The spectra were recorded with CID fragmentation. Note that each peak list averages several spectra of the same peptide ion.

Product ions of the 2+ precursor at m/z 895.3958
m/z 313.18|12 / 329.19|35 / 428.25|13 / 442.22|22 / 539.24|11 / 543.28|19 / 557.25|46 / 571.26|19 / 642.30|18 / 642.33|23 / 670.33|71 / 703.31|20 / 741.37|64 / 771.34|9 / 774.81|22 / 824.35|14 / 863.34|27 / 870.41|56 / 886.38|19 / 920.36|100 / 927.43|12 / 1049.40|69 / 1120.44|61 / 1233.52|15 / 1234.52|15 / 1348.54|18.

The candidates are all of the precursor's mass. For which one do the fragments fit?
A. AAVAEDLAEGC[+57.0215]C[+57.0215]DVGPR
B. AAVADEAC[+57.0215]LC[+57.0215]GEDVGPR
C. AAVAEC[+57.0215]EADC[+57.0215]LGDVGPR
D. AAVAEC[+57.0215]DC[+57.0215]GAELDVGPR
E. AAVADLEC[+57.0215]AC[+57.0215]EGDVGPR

Answer: A
Number of matched b and y ions: 19 for A, 8 for B, 8 for C, 8 for D and 8 for E.

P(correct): 99%
Assignments:
- 313.18: b4
- 329.19: y3
- 428.25: y4
- 442.22: b5
- 539.24: b6-H2O
- 543.28: y5
- 557.25: b6
- 642.33: a7
- 670.33: b7
- 703.31: y6
- 741.37: b8
- 774.81: y14(2+)
- 824.35: y15(2+)
- 863.34: y7
- 870.41: b9
- 886.38: prec-H2O(2+)
- 920.36: y8
- 927.43: b10
- 1049.40: y9
- 1120.44: y10
- 1233.52: y11
- 1234.52: y11 iso1
- 1348.54: y12